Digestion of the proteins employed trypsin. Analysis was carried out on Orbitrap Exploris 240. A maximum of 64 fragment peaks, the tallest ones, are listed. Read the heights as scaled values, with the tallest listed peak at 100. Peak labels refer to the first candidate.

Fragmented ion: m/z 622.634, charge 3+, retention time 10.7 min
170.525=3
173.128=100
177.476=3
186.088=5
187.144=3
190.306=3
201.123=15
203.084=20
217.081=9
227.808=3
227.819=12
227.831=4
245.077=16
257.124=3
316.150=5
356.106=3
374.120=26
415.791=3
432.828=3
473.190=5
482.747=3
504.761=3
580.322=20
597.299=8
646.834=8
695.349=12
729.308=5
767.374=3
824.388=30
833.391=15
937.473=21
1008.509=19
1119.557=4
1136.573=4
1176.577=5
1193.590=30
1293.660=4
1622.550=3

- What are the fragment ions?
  {"580.322": "y5", "695.349": "y6 +D", "824.388": "y7 +E", "937.473": "y8 +I", "1008.509": "y9 +A", "504.761": "y9^2", "1136.573": "y10 +Q", "1193.590": "y11 +G", "597.299": "y11^2", "646.834": "y12^2 +V", "833.391": "y15^2 +DEE", "201.123": "b2 +SI", "316.150": "b3 +D", "173.128": "a2", "186.088": "internal-GQ", "217.081": "internal-DE-CO", "245.077": "internal-DE", "257.124": "internal-GQA", "356.106": "internal-DEE-H2O", "374.120": "internal-DEE", "473.190": "internal-DEEV"}

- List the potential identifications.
    SIDEEVGQAIEDGYRKG [confident]

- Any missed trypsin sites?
  2 skipped, after R15 and K16.

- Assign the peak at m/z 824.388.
  m/z 824.388 represents y7, namely the last 7 residues (EDGYRKG), charge 1+.

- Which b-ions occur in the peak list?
  b2 and b3.